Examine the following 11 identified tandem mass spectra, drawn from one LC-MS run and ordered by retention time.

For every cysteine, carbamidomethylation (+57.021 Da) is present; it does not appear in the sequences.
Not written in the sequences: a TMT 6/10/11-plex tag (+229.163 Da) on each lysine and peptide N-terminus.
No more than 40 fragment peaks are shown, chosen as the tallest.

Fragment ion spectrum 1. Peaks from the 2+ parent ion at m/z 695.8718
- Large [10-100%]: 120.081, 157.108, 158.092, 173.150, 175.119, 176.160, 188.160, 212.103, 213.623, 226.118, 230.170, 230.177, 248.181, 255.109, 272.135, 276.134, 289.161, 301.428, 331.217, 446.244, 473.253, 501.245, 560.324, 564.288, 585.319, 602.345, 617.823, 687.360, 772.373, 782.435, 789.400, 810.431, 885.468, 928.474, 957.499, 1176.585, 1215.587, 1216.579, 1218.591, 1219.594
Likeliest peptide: TDRPQFQNR
Confidence: firm
Calculated monoisotopic mass: 1389.7316 Da
Bond coverage: 6 of 8
Identified fragments: F immonium at 120.081 | y1-H2O at 157.108 | y1-NH3 at 158.092 | y1 at 175.119 | PQ internal at 226.118 | cleaved tag at 230.170 | y2-NH3 at 272.135 | QF internal at 276.134 | y2 at 289.161 | b1 at 331.217 | b2 at 446.244 | y7++ at 473.253 | PQFQ internal at 501.245 | y4 at 564.288 | b3-NH3 at 585.319 | b3 at 602.345 | prec-NH3++ at 687.360 | y6-NH3 at 772.373 | y6 at 789.400 | b5-NH3 at 810.431 | y7-NH3 at 928.474 | b6-NH3 at 957.499

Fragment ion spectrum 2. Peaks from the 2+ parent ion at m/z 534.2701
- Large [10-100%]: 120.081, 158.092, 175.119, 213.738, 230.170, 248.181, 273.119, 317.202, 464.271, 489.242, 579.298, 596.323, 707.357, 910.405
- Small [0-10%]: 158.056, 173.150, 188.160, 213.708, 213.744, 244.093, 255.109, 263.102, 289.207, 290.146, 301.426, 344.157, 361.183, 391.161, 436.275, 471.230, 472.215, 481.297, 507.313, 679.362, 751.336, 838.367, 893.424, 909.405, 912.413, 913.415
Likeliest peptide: SFDQADR
Confidence: firm
Calculated monoisotopic mass: 1066.5246 Da
Bond coverage: 6 of 6
Identified fragments: F immonium at 120.081 | y1-NH3 at 158.092 | y1 at 175.119 | cleaved tag at 230.170 | DQ internal at 244.093 | FD internal at 263.102 | y2-NH3 at 273.119 | a1 at 289.207 | y2 at 290.146 | b1 at 317.202 | y3-NH3 at 344.157 | y3 at 361.183 | FDQ internal at 391.161 | a2 at 436.275 | b2 at 464.271 | y4-H2O at 471.230 | y4-NH3 at 472.215 | y4 at 489.242 | b3 at 579.298 | a4 at 679.362 | b4 at 707.357 | y6 at 751.336 | b6 at 893.424

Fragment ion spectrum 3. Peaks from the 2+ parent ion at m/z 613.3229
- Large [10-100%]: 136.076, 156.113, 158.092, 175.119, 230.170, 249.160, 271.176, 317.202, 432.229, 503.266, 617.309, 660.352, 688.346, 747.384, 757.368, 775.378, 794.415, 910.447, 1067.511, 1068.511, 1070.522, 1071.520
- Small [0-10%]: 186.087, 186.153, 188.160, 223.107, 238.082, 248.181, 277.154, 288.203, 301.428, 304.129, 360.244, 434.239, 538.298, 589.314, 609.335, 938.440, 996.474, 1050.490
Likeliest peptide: SDANASYLR
Confidence: firm
Calculated monoisotopic mass: 1224.6302 Da
Bond coverage: 8 of 8
Identified fragments: Y immonium at 136.076 | y1-NH3 at 158.092 | y1 at 175.119 | AN internal at 186.087 | cleaved tag at 230.170 | YL-CO internal at 249.160 | y2-NH3 at 271.176 | YL internal at 277.154 | y2 at 288.203 | b1 at 317.202 | b2 at 432.229 | y3-NH3 at 434.239 | b3 at 503.266 | y4 at 538.298 | a4 at 589.314 | y5 at 609.335 | b4 at 617.309 | a5 at 660.352 | b5 at 688.346 | a6 at 747.384 | b6-H2O at 757.368 | b6 at 775.378 | y7 at 794.415 | a7 at 910.447 | b7 at 938.440

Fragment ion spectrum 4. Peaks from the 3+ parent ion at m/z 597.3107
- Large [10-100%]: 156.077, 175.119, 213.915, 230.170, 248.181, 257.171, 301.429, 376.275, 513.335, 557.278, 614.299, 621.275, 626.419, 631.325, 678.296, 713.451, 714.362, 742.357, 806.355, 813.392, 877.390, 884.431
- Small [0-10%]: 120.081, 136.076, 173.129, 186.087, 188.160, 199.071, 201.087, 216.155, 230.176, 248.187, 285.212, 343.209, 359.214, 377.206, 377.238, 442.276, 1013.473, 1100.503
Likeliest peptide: M(ox)EDGQAAESLHK
Confidence: firm
Calculated monoisotopic mass: 1788.9082 Da
Bond coverage: 9 of 11
Identified fragments: cleaved tag at 230.170 | y2++ at 257.171 | y1 at 376.275 | b1 at 377.206 | y2 at 513.335 | b3-CH4SO at 557.278 | b4-CH4SO at 614.299 | b3 at 621.275 | y3 at 626.419 | b4 at 678.296 | y4 at 713.451 | b5-CH4SO at 742.357 | b5 at 806.355 | b6-CH4SO at 813.392 | b6 at 877.390 | b7-CH4SO at 884.431 | b8-CH4SO at 1013.473 | b9-CH4SO at 1100.503

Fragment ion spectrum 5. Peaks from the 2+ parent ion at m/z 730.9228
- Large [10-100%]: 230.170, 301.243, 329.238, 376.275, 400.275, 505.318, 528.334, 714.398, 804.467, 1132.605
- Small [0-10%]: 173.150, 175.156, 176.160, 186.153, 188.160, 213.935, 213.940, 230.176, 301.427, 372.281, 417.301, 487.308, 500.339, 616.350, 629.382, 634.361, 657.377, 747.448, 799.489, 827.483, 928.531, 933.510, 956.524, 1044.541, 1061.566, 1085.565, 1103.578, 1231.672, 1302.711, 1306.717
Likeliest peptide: VAQEGLEEK
Confidence: firm
Calculated monoisotopic mass: 1459.8288 Da
Bond coverage: 8 of 8
Identified fragments: cleaved tag at 230.170 | a1 at 301.243 | b1 at 329.238 | a2 at 372.281 | y1 at 376.275 | b2 at 400.275 | y2-H2O at 487.308 | a3 at 500.339 | y2 at 505.318 | b3 at 528.334 | y3-H2O at 616.350 | a4 at 629.382 | y3 at 634.361 | b4 at 657.377 | b5 at 714.398 | y4 at 747.448 | a6 at 799.489 | y5 at 804.467 | b6 at 827.483 | a7 at 928.531 | y6 at 933.510 | b7 at 956.524 | y7-NH3 at 1044.541 | y7 at 1061.566 | b8 at 1085.565 | y8 at 1132.605

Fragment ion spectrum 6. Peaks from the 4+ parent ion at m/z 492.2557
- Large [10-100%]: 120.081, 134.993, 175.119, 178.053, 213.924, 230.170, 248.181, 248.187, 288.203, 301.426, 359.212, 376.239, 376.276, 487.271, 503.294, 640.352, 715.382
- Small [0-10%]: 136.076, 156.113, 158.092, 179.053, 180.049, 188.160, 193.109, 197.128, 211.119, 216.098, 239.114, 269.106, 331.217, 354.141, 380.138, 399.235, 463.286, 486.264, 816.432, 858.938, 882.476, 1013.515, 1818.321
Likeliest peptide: EQLDTHMELHSQLR
Confidence: firm
Calculated monoisotopic mass: 1964.9941 Da
Bond coverage: 10 of 13
Identified fragments: y1-NH3 at 158.092 | y1 at 175.119 | cleaved tag at 230.170 | y2 at 288.203 | a1 at 331.217 | DTH internal at 354.141 | b1 at 359.212 | y3-NH3 at 399.235 | y4-NH3 at 486.264 | b2 at 487.271 | y4 at 503.294 | y5 at 640.352 | b4 at 715.382 | b5 at 816.432 | y7 at 882.476 | y8 at 1013.515

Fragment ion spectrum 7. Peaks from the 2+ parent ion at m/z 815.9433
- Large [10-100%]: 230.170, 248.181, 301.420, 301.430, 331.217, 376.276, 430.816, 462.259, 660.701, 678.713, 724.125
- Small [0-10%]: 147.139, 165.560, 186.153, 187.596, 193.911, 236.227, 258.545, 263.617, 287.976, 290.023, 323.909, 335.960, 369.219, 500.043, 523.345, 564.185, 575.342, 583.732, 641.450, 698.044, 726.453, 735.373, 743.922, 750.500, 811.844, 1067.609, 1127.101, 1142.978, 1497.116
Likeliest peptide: TMLCSASQFK
Confidence: firm
Calculated monoisotopic mass: 1629.8624 Da
Bond coverage: 6 of 9
Identified fragments: cleaved tag at 230.170 | b1 at 331.217 | y1 at 376.276 | b2 at 462.259 | y2 at 523.345 | b3 at 575.342 | b4 at 735.373

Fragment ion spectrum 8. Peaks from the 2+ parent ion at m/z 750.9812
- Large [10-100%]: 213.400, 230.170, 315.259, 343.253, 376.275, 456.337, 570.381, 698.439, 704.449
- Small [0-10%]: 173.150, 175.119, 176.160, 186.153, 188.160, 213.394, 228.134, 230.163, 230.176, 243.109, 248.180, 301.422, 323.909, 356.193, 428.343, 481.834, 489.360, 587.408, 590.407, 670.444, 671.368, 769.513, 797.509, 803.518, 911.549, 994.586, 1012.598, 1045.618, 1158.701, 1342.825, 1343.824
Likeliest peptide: LINQVNTIK
Confidence: firm
Calculated monoisotopic mass: 1499.9441 Da
Bond coverage: 8 of 8
Identified fragments: IN internal at 228.134 | cleaved tag at 230.170 | NQ internal at 243.109 | a1 at 315.259 | b1 at 343.253 | INQ internal at 356.193 | y1 at 376.275 | a2 at 428.343 | b2 at 456.337 | y2 at 489.360 | b3 at 570.381 | y3 at 590.407 | a4 at 670.444 | b4 at 698.439 | y4 at 704.449 | a5 at 769.513 | b5 at 797.509 | y5 at 803.518 | b6 at 911.549 | b7-H2O at 994.586 | b7 at 1012.598 | y7 at 1045.618 | y8 at 1158.701

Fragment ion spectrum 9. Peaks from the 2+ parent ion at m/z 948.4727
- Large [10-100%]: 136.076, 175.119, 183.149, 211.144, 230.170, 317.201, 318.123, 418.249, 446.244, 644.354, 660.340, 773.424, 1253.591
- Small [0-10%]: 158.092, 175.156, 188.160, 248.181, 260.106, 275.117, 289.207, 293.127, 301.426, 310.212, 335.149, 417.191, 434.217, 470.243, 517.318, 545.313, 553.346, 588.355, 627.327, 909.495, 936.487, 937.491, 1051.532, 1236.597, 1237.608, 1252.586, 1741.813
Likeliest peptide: SEVDLYNSDPLVCR
Confidence: firm
Calculated monoisotopic mass: 1894.9298 Da
Bond coverage: 10 of 13
Identified fragments: Y immonium at 136.076 | y1-NH3 at 158.092 | y1 at 175.119 | PL-CO internal at 183.149 | PL internal at 211.144 | cleaved tag at 230.170 | VC internal at 260.106 | a1 at 289.207 | PLV internal at 310.212 | b1 at 317.201 | y2-NH3 at 318.123 | y2 at 335.149 | y3-NH3 at 417.191 | a2 at 418.249 | y3 at 434.217 | b2 at 446.244 | PLVC internal at 470.243 | a3 at 517.318 | b3 at 545.313 | y5-NH3 at 627.327 | y5 at 644.354 | b4 at 660.340 | b5 at 773.424 | b6 at 936.487 | b6 iso1 at 937.491 | y10 at 1236.597 | b9 at 1252.586

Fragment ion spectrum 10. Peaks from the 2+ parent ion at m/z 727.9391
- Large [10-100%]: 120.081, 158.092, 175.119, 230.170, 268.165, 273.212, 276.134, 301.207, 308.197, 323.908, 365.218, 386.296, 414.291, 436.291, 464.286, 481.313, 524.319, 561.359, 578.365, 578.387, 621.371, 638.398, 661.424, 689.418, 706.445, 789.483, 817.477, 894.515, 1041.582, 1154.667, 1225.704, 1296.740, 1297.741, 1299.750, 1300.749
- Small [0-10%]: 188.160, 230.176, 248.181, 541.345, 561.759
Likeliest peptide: AIFQQPPLGVR
Confidence: firm
Calculated monoisotopic mass: 1453.8608 Da
Bond coverage: 7 of 10
Identified fragments: F immonium at 120.081 | y1-NH3 at 158.092 | y1 at 175.119 | cleaved tag at 230.170 | PLG internal at 268.165 | a1 at 273.212 | FQ internal at 276.134 | b1 at 301.207 | PPL internal at 308.197 | PPLG internal at 365.218 | a2 at 386.296 | b2 at 414.291 | PPLGV internal at 464.286 | y5-NH3 at 524.319 | y5 at 541.345 | b3 at 561.359 | y6-NH3 at 621.371 | y6 at 638.398 | a4 at 661.424 | b4 at 689.418 | a5 at 789.483 | b5 at 817.477 | y8 at 894.515 | y9 at 1041.582 | y10 at 1154.667

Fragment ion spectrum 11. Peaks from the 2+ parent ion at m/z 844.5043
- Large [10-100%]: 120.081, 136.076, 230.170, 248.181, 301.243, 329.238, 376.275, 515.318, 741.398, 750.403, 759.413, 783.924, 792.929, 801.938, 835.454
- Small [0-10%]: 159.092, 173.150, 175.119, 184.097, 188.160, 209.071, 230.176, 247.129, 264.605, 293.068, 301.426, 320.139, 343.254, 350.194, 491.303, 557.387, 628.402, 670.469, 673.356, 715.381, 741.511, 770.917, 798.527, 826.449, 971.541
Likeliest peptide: VWLIDDILDK
Confidence: firm
Calculated monoisotopic mass: 1686.9962 Da
Bond coverage: 6 of 9
Identified fragments: W immonium at 159.092 | cleaved tag at 230.170 | a1 at 301.243 | b1 at 329.238 | y1 at 376.275 | y2 at 491.303 | b2 at 515.318 | b3 at 628.402 | b6 at 971.541

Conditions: The sample was sourced from Mus musculus. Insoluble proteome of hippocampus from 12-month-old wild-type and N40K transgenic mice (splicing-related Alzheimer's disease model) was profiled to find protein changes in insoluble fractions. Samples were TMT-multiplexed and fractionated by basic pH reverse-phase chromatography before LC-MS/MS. Experimental condition: run type: fraction series; material: hippocampus; time: 12 months of age; extract: RIPA-insoluble fraction (8 M urea, 2% SDS); tmt mix: wild type and N40K transgenic; fraction: 28. Protease for the digest: trypsin. Fragmentation was carried out by HCD, with Q Exactive HF as the instrument.